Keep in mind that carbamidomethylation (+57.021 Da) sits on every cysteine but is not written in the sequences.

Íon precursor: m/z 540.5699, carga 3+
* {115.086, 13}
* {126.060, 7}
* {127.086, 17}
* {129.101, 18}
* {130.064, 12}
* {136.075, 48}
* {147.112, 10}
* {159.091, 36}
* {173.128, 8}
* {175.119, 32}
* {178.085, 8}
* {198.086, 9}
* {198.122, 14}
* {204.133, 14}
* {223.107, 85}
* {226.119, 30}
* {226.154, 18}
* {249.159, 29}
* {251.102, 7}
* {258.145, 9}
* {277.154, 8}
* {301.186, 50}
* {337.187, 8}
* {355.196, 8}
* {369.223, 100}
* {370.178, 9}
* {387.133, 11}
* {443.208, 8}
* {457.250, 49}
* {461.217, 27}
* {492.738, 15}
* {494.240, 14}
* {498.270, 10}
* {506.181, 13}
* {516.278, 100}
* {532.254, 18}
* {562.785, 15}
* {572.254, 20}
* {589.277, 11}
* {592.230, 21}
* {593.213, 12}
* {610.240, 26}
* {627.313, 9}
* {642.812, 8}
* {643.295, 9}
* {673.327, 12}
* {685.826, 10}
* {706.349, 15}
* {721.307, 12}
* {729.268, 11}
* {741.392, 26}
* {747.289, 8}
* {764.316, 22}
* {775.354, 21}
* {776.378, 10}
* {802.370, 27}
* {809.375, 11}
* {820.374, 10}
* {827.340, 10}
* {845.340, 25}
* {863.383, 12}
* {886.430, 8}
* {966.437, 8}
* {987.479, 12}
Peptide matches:
* KPECQSDWQCPGK (confidence 99%)
Modified residues: only the fixed ones | Theoretical neutral mass: 1618.6868 Da | Mass error: +0.7 ppm | Explained intensity: 23% | Bond coverage: 8 of 12
Peak identities:
y1	147.112
y2	204.133
y3	301.186
y4	461.217
y5	589.277
y6	775.354
b2	226.154
b3	355.196
b7	845.340
y1-H2O	129.101
y4-H2O	443.208
y5-NH3	572.254
b3-H2O	337.187
b7-H2O	827.340
internal-PEC	387.133
Imm-W	159.091

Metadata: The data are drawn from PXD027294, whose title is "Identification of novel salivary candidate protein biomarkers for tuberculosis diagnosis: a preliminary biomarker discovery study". The sample originates from Homo sapiens. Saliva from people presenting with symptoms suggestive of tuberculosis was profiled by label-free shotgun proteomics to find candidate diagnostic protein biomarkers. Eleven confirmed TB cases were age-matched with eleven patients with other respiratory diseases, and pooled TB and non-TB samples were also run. Recorded for this sample: material: saliva. The proteins had been digested by trypsin. Acquisition: HCD on Q Exactive.